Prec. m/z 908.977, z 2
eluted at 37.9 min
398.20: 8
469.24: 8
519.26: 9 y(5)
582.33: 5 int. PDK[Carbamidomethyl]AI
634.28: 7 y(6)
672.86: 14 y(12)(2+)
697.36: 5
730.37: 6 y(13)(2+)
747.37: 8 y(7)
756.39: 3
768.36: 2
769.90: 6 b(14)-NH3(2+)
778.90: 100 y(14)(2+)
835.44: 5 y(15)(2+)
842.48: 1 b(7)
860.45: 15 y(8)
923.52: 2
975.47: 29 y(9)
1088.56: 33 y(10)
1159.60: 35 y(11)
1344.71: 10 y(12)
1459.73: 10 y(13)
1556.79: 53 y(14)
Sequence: FLPDK[Carbamidomethyl]AIDLIDEAGSR (likely, 75%)
Measured neutral mass: 1815.939 Da

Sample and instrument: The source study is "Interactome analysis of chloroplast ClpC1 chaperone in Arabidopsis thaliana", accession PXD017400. The sample comes from Arabidopsis thaliana. Recorded for this sample: material: rosette leaf, StrepTactin affinity eluate. Cleaved with trypsin. Spectra were acquired on Q Exactive.